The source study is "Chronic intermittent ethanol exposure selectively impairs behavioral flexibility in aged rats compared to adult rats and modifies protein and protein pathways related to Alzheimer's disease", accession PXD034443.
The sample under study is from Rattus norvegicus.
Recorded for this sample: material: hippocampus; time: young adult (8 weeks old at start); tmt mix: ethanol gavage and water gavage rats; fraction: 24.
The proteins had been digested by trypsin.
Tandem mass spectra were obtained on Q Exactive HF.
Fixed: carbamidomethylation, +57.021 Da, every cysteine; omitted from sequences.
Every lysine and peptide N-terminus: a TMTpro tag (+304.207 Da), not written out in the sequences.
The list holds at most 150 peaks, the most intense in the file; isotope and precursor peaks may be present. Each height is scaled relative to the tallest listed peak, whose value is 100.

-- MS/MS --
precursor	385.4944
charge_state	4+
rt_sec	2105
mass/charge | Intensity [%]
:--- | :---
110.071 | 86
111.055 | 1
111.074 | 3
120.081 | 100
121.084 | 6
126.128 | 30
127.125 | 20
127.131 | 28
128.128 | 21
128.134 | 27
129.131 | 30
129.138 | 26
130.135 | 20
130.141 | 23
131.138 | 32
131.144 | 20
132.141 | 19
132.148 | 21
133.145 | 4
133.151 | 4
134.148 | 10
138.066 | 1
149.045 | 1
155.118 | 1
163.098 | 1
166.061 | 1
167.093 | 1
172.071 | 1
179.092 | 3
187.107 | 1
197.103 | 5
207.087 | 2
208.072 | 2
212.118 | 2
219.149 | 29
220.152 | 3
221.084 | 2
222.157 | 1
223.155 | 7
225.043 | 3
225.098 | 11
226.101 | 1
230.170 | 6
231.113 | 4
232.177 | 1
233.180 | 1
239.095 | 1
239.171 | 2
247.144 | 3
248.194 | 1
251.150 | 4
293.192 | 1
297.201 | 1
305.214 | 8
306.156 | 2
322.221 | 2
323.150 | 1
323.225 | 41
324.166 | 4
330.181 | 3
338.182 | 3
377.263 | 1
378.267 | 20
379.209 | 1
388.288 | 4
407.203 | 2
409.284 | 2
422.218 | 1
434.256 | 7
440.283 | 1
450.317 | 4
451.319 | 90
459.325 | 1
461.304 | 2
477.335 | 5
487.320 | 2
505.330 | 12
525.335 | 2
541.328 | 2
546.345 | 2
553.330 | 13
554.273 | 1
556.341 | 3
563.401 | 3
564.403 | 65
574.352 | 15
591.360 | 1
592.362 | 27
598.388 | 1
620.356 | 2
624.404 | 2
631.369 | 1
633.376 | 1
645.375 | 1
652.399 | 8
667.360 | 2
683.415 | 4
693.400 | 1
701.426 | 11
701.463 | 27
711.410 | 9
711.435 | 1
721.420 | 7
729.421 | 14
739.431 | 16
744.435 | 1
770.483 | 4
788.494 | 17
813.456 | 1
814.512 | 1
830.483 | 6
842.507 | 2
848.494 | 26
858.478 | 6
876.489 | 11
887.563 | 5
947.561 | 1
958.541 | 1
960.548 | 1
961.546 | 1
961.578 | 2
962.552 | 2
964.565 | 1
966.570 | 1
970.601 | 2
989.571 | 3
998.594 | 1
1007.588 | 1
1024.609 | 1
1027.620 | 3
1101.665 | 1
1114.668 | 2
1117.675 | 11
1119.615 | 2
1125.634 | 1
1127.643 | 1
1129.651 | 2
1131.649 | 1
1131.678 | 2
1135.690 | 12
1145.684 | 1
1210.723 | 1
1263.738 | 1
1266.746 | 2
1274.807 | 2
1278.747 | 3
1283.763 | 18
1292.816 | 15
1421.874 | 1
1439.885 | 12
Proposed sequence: VFTVSHIK (confidence 95%)
Mods: only the fixed ones
Chemical formula: C60[13C]14H121N13[15N]4O17
Share of listed intensity explained: 63%
Bond coverage: 5 of 7
Source protein: Synaptic vesicle glycoprotein 2B (Sv2b, Q63564)
Location: 334-341
Observed mass: 1537.948 Da
Ion assignments: Imm-F at 120.081, y1 at 451.319, Imm-H at 110.071, y2 at 564.403, reporter at 131.138, reporter at 126.128, reporter at 129.131, reporter at 127.131, y3 at 701.463, reporter at 128.134, reporter at 129.138, reporter at 130.141, reporter at 128.128, reporter at 132.148, reporter at 131.144, reporter at 130.135, reporter at 127.125, reporter at 132.141, y4 at 788.494, y7-H2O at 1117.675, internal SH at 225.098, reporter at 134.148, b3 at 652.399, intact tag at 305.214, internal HI-CO at 223.155, Imm-F M+1 at 121.084, y5 at 887.563, internal SH-CO at 197.103, reporter at 133.145, internal HI at 251.150, reporter at 133.151, y4-H2O at 770.483, internal VSH at 324.166, internal SHI at 338.182, Imm-H M+1 at 111.074, internal SH-H2O at 207.087, y6-H2O at 970.601, internal VSH-H2O at 306.156, a3 at 624.404, internal VS at 187.107, internal SH M+1 at 226.101